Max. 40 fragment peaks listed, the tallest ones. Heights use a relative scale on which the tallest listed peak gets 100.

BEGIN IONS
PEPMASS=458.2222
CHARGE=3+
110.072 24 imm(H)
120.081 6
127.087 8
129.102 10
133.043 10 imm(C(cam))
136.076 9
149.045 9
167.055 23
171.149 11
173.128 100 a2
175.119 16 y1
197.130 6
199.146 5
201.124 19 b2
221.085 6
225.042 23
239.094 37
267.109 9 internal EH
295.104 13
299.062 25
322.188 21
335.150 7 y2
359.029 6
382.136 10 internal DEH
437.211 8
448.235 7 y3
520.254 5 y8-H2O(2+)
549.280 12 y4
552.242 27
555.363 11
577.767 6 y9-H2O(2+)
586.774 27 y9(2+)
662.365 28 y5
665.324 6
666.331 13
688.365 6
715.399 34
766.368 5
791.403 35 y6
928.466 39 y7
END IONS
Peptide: SLDEHELTLC(cam)R, confident, 99%
Bonds covered: 8 of 10
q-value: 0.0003
Species: Pseudomonas aeruginosa
Order not fixed by the main ion series: S1-L2, D3-E4

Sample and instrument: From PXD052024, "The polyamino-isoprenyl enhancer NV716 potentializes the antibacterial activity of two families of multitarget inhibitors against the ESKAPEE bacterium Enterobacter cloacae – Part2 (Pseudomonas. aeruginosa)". The sample originates from Pseudomonas aeruginosa BWHPSA046. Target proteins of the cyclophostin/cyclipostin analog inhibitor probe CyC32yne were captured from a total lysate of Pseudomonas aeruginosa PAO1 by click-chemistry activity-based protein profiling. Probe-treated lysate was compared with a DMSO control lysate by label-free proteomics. Conditions of this sample: strain: PAO1; material: total cell lysate; extract: streptavidin enrichment of desthiobiotin-clicked proteins. The digesting enzyme was trypsin. Spectra were acquired on Q Exactive Plus. Fragment peaks have been charge-reduced to 1+ wherever their charge could be determined.